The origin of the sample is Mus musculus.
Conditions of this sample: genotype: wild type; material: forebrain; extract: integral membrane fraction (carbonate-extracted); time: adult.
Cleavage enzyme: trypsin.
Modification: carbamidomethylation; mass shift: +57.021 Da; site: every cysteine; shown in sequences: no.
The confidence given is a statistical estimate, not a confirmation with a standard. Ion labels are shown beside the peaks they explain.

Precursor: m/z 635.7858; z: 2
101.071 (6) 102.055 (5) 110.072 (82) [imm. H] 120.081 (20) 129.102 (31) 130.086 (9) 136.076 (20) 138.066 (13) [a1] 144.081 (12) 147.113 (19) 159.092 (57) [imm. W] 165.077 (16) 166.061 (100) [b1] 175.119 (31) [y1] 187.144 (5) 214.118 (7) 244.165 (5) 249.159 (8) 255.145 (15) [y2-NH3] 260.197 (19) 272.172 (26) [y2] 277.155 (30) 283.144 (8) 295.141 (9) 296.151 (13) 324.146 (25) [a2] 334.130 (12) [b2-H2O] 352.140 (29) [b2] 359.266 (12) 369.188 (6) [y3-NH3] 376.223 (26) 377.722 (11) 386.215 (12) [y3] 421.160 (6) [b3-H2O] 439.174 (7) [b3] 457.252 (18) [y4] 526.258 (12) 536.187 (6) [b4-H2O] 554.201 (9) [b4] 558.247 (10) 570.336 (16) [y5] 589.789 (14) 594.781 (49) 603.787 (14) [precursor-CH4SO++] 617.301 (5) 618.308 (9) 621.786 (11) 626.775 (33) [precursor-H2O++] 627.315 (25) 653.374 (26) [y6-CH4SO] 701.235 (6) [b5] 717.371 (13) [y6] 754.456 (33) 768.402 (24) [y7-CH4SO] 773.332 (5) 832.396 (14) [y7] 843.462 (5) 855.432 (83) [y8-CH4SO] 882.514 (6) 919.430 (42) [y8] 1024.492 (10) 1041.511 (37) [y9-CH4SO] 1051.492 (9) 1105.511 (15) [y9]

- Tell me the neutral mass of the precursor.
  Take the m/z, subtract 1.00728, multiply what remains by 2, and you get 1269.557 Da.

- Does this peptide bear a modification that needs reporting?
  Yes, this peptide carries formylation on the N-terminus and oxidation on M5.

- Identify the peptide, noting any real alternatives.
  (fo)-HWSDM(ox)LANPR (good, 90%)